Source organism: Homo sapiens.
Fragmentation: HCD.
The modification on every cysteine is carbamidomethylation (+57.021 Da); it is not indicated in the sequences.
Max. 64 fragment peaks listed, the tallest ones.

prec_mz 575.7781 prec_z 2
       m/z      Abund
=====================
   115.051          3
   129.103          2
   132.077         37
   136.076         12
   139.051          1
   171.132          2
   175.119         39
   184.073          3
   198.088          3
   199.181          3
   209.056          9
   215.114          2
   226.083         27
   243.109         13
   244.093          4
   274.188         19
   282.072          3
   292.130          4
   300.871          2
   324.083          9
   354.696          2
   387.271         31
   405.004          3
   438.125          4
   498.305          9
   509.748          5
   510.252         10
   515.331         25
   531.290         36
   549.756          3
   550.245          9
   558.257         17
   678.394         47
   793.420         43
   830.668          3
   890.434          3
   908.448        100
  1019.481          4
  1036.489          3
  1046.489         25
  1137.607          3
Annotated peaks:
y1 175.119
y2 274.188
y3 387.271
y4 515.331
y5 678.394
y6 793.420
y7 908.448
b2 243.109
y4-NH3 498.305
y7-H2O 890.434
y8-NH3 1019.481
y8-H2O^2+ 509.748
b2-NH3 226.083
a2 215.114
internal-QD 244.093
internal-YQ 292.130
imm. Y 136.076
Peptide matches:
  NQDDYQLVR [almost certain]
Molecular formula: C48H75N15O18 | Calculated monoisotopic mass: 1149.5415 Da | Share of listed intensity explained: 67% | Cleavages seen: 7 of 8 | Residues whose order the peaks leave open: N1-Q2